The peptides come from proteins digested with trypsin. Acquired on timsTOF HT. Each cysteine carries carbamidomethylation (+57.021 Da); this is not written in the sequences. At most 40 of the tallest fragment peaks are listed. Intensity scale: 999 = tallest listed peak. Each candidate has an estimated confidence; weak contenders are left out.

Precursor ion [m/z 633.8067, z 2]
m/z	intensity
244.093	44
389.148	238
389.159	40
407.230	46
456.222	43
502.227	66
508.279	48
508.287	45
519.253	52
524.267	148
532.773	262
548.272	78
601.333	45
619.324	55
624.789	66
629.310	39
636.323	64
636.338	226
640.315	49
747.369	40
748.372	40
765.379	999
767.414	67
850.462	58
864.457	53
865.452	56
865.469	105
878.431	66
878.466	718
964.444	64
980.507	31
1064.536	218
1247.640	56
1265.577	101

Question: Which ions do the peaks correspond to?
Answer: 407.230: y3; 508.279: y4; 636.338: y5; 765.379: y6; 878.466: y7; 1064.536: y8; 532.773: y8++; 389.148: b3; 502.227: b4; 747.369: y6-H2O; 524.267: y8-NH3++; 624.789: prec-H2O++

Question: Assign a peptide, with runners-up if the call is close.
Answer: SDWIEQTYPK
Assignment confidence: 99%

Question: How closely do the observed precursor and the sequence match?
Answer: m/z (calc) = 633.8037; error = +4.8 ppm.

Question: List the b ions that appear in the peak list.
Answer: b3 and b4.